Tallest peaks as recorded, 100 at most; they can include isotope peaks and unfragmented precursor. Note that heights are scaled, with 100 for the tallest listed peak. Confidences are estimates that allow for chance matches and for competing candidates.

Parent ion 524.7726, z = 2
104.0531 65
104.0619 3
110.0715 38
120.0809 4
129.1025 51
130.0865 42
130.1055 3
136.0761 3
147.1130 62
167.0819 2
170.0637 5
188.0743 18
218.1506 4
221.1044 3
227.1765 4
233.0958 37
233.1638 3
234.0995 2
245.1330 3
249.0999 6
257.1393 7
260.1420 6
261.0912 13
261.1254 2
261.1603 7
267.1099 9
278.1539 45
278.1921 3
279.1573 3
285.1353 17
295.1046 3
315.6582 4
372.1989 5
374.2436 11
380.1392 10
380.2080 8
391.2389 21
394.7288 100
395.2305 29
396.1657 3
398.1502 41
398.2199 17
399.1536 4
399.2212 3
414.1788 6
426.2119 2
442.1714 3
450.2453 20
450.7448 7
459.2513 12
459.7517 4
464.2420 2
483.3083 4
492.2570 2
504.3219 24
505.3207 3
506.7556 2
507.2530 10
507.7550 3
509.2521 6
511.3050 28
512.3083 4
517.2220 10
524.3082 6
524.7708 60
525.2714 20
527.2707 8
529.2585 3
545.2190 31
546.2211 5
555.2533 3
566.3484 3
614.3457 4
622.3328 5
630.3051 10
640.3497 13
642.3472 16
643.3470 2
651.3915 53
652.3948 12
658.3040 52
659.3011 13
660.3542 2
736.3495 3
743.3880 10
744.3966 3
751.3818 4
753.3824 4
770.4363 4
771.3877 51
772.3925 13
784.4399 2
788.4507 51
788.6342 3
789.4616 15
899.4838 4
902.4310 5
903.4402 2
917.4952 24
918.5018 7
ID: MEHFLLMK (confidence 0.99)
Mods: none | Formula: C48H77N11O11S2 | Mass error: +5.8 ppm | Bond coverage: 7 of 7 | Protein match: S-inosyl-L-homocysteine hydrolase (ahcY, Q6LYR8) | Organism: Methanococcus maripaludis | Residues whose order the peaks leave open: none
Interpreted peaks: 147.1130 y1, 278.1539 y2, 391.2389 y3, 504.3219 y4, 651.3915 y5, 788.4507 y6, 394.7288 y6^2+, 917.4952 y7, 459.2513 y7^2+, 261.0912 b2, 398.1502 b3, 545.2190 b4, 658.3040 b5, 771.3877 b6, 902.4310 b7, 129.1025 y1-H2O, 130.0865 y1-NH3, 260.1420 y2-H2O, 261.1254 y2-NH3, 899.4838 y7-H2O, 450.2453 y7-H2O^2+, 380.1392 b3-H2O, 753.3824 b6-H2O, 233.0958 a2, 517.2220 a4, 630.3051 a5, 743.3880 a6, 524.7708 prec^2+, 227.1765 internal-LL, 233.1638 internal-FL-CO, 245.1330 internal-LM, 249.0999 internal-EH-H2O, 257.1393 internal-HF-CO, 261.1603 internal-FL, 267.1099 internal-EH, 285.1353 internal-HF, 374.2436 internal-FLL, 396.1657 internal-EHF-H2O, 398.2199 internal-HFL, 414.1788 internal-EHF, 511.3050 internal-HFLL, 104.0531 imm M, 110.0715 imm H, 120.0809 imm F, 130.1055 y1-H2O 13C, 234.0995 a2 13C, 279.1573 y2 13C, 395.2305 y6^2+ 13C, 399.1536 b3 13C, 399.2212 internal-HFL 13C, 450.7448 y7-H2O^2+ 13C, 459.7517 y7^2+ 13C, 505.3207 y4 13C, 512.3083 internal-HFLL 13C, 525.2714 prec^2+ 13C, 546.2211 b4 13C, 652.3948 y5 13C, 744.3966 a6 13C, 772.3925 b6 13C, 903.4402 b7 13C, 918.5018 y7 13C

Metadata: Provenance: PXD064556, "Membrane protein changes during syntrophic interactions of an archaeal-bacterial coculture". Organisms in this study: Nitratidesulfovibrio vulgaris str. Hildenborough and Methanococcus maripaludis S2. Conditions of this sample: treatment: monoculture; material: whole cells; medium: CCMA medium, anaerobic, 37 °C; time: stationary phase. Proteolysis was carried out with trypsin. Mass spectrometer: Orbitrap Exploris 480. Fragmentation method: HCD.